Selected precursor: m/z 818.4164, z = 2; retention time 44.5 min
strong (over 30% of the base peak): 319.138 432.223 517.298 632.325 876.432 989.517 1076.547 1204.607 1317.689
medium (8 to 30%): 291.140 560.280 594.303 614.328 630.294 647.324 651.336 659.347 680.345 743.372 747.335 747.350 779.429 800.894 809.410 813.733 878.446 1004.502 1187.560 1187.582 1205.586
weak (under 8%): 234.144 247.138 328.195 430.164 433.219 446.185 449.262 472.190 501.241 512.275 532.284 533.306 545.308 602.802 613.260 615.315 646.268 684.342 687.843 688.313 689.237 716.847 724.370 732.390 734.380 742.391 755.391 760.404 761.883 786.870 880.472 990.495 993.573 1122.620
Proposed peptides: no reliable match

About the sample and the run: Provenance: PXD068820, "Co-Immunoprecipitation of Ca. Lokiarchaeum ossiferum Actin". Origin (species): Candidatus Lokiarchaeum ossiferum. Mild formaldehyde crosslinking, detergent lysis, anti-Lokiactin or IgG magnetic-bead IP; on-bead LysC/trypsin digestion, C18 StageTips; nanoLC (Aurora C18, 60 min gradient) on timsTOF HT in DDA-PASEF mode; FragPipe label-free quantification. Proteins were digested with trypsin. Note that the instrument was timsTOF HT.